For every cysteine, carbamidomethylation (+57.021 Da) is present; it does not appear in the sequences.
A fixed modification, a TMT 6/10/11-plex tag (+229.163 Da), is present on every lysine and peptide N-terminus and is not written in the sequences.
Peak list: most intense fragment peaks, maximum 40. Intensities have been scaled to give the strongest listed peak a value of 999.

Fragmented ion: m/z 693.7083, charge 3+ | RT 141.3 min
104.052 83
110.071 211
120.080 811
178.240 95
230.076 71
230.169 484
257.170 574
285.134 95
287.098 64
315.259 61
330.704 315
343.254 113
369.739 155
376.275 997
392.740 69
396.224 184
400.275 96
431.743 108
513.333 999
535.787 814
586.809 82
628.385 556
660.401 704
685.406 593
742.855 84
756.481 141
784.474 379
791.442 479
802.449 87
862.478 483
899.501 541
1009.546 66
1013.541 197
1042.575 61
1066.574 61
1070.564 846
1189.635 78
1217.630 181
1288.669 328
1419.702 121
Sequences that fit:
  LGLN[Deamidated]GVDNGFAMFHK (very high)
Calculated mass: 2078.1025 Da; Precursor error: +0.3 ppm; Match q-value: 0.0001; Measured neutral mass: 2078.103 Da
Fragment annotation: y2 at 513.333, y1 at 376.275, b9 at 1070.564, imm. F at 120.080, y3 at 660.401, b5 at 685.406, y2^2 at 257.170, b4 at 628.385, b7 at 899.501, whole tag at 230.169, y5 at 862.478, y4 at 791.442, b6 at 784.474, b11 at 1288.669, y3^2 at 330.704, imm. H at 110.071, b8 at 1013.541, y4^2 at 396.224, b10 at 1217.630, a6 at 756.481, b12 at 1419.702, b1 at 343.254, y5^2 at 431.743, b2 at 400.275, internal-FH at 285.134, imm. M at 104.052, a10 at 1189.635, internal-DN at 230.076, y6 at 1009.546, internal-DNG at 287.098, y7 at 1066.574, a1 at 315.259, a9 at 1042.575

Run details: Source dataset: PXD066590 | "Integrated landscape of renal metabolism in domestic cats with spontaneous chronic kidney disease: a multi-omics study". The sample was prepared from Felis catus. The protease here was trypsin. The experiment used Orbitrap Fusion Lumos as its mass spectrometer.